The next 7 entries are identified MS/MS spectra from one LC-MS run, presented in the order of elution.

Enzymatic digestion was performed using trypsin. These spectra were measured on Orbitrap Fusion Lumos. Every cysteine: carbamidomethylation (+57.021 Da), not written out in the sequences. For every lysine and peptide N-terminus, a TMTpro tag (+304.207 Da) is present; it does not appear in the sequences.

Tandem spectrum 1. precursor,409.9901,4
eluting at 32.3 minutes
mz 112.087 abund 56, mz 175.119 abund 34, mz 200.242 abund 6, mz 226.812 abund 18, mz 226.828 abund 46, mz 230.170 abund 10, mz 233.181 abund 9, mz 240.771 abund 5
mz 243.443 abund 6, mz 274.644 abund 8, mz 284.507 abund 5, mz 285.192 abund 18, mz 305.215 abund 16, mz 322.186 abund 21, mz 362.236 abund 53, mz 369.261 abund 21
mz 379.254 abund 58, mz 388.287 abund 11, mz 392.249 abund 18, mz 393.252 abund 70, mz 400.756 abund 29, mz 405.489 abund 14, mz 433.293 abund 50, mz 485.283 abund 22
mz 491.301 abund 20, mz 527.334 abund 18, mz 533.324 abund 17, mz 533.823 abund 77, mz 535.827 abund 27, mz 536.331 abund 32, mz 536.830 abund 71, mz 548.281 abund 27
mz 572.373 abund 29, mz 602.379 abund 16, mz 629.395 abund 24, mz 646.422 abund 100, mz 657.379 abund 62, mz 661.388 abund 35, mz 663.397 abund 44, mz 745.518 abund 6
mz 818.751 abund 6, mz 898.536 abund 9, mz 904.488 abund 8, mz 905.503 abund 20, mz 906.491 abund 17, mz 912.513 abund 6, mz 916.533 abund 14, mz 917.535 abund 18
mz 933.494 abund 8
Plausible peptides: {"KQHSPEFR": "95%"}
Fragment ions: 112.087 -> imm R-NH3 | 175.119 -> y1 | 274.644 -> y4++ | 305.215 -> whole tag | 322.186 -> y2 | 369.261 -> b1++ | 405.489 -> p-H2O++++ | 433.293 -> b2++ | 536.331 -> b4-H2O++ | 548.281 -> y4

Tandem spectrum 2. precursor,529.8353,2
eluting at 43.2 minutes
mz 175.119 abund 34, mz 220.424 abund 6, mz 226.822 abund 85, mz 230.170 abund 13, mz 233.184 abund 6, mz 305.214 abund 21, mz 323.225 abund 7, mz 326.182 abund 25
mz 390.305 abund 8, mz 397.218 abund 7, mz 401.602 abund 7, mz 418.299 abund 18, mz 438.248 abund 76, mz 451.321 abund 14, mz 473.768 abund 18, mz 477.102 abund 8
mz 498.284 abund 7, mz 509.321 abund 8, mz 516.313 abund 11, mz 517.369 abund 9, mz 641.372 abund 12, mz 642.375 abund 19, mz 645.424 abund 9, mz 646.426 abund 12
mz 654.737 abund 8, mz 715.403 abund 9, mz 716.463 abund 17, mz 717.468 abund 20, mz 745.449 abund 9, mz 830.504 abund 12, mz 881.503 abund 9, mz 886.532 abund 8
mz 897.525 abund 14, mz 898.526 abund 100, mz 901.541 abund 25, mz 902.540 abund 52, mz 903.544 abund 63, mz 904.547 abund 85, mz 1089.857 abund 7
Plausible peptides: {"IVAGAPAR": "98%"}
Fragment ions: 175.119 -> y1 | 305.214 -> whole tag | 326.182 -> y3-NH3 | 390.305 -> a1 | 397.218 -> y4-NH3 | 418.299 -> b1 | 517.369 -> b2 | 641.372 -> y7 | 645.424 -> b4 | 716.463 -> b5

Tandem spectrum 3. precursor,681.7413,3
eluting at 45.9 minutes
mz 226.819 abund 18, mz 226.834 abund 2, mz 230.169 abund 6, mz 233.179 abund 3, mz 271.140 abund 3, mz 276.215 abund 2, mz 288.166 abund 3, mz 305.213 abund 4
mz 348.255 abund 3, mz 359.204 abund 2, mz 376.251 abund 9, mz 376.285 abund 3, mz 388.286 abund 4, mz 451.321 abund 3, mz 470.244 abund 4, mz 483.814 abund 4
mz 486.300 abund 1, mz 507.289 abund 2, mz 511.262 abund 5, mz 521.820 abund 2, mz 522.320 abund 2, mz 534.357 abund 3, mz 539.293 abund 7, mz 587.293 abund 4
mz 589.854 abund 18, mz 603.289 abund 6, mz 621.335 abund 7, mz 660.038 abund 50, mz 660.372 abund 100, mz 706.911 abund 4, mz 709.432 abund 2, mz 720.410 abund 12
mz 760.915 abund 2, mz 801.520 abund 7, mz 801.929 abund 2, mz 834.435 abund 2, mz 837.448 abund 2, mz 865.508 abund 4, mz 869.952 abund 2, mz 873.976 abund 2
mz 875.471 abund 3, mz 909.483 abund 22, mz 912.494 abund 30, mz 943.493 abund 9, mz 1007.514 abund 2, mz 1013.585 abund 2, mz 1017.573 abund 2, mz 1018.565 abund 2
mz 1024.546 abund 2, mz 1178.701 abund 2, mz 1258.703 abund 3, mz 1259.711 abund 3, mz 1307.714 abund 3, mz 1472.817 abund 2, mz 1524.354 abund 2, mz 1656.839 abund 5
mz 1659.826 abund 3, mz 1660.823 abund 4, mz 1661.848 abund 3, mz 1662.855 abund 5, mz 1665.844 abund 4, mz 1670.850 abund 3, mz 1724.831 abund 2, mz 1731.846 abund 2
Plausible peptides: {"GTAKPDPAVM(ox)K": "85%", "something else": "15%"}
Fragment ions: 305.213 -> whole tag | 451.321 -> y1 | 483.814 -> b4++ | 534.357 -> y2-CH4SO | 539.293 -> y7++ | 589.854 -> b6++ | 865.508 -> y5 | 1178.701 -> b6

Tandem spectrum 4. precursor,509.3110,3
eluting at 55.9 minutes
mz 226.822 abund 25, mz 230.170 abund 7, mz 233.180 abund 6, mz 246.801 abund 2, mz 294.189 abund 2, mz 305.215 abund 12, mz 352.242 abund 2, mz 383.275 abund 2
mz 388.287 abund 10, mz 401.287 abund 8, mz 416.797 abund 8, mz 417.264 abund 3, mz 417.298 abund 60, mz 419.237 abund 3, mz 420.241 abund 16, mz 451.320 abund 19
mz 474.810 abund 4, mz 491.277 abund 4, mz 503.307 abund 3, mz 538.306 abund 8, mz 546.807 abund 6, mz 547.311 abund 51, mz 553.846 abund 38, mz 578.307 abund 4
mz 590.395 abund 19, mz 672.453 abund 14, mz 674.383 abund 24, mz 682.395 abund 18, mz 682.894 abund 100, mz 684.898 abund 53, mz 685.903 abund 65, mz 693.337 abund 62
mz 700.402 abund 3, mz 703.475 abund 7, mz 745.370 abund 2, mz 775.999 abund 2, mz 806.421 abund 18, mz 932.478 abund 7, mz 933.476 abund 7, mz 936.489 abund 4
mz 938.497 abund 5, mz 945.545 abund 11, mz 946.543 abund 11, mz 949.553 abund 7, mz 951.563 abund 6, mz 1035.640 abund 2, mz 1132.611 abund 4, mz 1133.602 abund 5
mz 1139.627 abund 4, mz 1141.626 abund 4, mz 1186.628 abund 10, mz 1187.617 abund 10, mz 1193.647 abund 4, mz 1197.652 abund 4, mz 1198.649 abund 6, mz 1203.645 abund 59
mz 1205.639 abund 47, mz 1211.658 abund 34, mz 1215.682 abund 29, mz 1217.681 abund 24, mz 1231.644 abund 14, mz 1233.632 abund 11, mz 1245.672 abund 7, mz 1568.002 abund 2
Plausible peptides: {"DASDLLRK": "99%"}
Fragment ions: 305.215 -> whole tag | 352.242 -> y3-NH3++ | 383.275 -> int LLR | 417.298 -> y4++ | 420.241 -> b1 | 451.320 -> y1 | 474.810 -> y5++ | 491.277 -> b2 | 503.307 -> p-H2O+++ | 538.306 -> b7++ | 553.846 -> y7++ | 578.307 -> b3 | 590.395 -> y2-NH3 | 693.337 -> b4 | 703.475 -> y3-NH3 | 806.421 -> b5 | 1035.640 -> y6

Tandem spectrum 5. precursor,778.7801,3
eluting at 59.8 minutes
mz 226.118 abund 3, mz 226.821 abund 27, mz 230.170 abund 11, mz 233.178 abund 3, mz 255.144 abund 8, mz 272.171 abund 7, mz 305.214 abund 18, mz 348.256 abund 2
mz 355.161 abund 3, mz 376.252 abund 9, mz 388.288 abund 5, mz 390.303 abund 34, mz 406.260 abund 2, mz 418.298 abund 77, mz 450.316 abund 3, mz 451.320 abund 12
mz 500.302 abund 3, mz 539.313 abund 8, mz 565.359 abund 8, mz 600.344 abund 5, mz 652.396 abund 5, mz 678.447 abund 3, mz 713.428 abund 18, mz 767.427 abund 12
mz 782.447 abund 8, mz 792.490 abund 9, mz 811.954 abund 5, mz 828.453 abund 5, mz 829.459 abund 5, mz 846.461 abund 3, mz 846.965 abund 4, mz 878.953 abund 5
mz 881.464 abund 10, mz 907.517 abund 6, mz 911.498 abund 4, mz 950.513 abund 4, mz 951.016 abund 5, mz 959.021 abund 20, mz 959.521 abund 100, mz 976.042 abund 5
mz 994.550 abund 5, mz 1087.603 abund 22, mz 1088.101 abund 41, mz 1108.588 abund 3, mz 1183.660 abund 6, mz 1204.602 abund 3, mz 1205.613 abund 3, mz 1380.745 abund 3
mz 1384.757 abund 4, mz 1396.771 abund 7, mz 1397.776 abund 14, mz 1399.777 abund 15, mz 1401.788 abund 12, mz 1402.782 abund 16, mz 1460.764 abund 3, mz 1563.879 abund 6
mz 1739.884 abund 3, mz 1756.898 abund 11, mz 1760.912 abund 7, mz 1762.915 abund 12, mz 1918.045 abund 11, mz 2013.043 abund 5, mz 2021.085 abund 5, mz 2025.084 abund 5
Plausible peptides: {"IPQESGGTKDITGGLPR": "90%"}
Fragment ions: 255.144 -> y2-NH3 | 272.171 -> y2 | 305.214 -> whole tag | 355.161 -> int PQE | 390.303 -> a1 | 418.298 -> b1 | 600.344 -> y6 | 713.428 -> y7 | 828.453 -> y8 | 846.461 -> y14++ | 846.965 -> y14++ 13C | 950.513 -> y16-NH3++ | 951.016 -> y16-NH3++ 13C | 959.021 -> y16++ | 1401.788 -> y11-NH3 | 1402.782 -> y11-NH3 13C

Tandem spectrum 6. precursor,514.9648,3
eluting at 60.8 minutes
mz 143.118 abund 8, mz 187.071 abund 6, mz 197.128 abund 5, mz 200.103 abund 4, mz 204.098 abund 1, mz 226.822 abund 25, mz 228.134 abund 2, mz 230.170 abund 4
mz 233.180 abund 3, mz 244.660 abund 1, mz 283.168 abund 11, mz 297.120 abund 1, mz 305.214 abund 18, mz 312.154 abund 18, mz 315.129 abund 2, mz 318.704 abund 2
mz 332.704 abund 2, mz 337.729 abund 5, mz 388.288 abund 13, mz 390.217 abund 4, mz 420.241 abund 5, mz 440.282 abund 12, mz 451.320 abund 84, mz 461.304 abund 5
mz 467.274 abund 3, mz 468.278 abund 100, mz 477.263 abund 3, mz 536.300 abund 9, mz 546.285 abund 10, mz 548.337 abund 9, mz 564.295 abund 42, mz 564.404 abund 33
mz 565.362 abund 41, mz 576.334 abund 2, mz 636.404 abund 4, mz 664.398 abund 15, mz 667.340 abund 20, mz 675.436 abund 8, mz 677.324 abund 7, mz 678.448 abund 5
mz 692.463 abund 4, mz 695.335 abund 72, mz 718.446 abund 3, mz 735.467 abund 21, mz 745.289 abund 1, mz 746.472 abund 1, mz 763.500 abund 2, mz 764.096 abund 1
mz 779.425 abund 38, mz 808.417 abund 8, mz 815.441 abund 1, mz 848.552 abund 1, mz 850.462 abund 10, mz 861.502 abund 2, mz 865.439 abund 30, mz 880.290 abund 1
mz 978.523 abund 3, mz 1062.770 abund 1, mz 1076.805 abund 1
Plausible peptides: {"DGSMIGLNK": "99%"}
Fragment ions: 228.134 -> int LN | 305.214 -> whole tag | 420.241 -> b1 | 451.320 -> y1 | 477.263 -> b2 | 536.300 -> a3 | 546.285 -> b3-H2O | 548.337 -> y2-NH3 | 564.295 -> b3 | 565.362 -> y2 | 667.340 -> a4 | 677.324 -> b4-H2O | 678.448 -> y3 | 695.335 -> b4 | 718.446 -> y4-NH3 | 735.467 -> y4 | 808.417 -> b5 | 848.552 -> y5 | 865.439 -> b6 | 978.523 -> b7
Likely co-fragmented peptide: YPVDAQLK (3+, m/z 514.64): 564.404 -> y2 | 664.398 -> b3 | 692.463 -> y3 | 763.500 -> y4 | 779.425 -> b4 | 850.462 -> b5

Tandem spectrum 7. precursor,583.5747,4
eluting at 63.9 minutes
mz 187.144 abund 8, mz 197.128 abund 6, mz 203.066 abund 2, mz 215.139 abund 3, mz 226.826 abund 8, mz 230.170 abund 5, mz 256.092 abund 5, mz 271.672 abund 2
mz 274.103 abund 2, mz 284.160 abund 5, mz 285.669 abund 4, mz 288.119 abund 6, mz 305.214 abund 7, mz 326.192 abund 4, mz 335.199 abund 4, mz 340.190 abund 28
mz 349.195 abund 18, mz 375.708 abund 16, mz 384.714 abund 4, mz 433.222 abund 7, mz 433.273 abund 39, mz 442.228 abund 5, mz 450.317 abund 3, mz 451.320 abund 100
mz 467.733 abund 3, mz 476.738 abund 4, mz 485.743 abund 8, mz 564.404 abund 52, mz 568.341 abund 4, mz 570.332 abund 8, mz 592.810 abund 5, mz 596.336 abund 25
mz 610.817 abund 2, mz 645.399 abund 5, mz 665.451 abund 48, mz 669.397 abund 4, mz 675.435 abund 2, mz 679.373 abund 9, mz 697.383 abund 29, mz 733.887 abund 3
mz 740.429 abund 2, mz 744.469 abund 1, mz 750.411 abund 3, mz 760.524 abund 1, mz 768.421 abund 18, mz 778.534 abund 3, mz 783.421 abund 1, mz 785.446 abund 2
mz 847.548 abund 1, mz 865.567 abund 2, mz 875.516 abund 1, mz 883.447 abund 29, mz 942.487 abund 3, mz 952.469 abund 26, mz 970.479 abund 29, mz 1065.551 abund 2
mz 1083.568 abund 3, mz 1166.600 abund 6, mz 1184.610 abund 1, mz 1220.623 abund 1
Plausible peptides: {"QHVPVFVTDEMVGHK": "99%"}
Fragment ions: 285.669 -> b2++ | 305.214 -> whole tag | 433.273 -> b1 | 451.320 -> y1 | 570.332 -> b2 | 610.817 -> y8++ | 645.399 -> y3 | 669.397 -> b3 | 733.887 -> y10++ | 744.469 -> y4 | 783.421 -> y11++ | 875.516 -> y5 | 1220.623 -> y8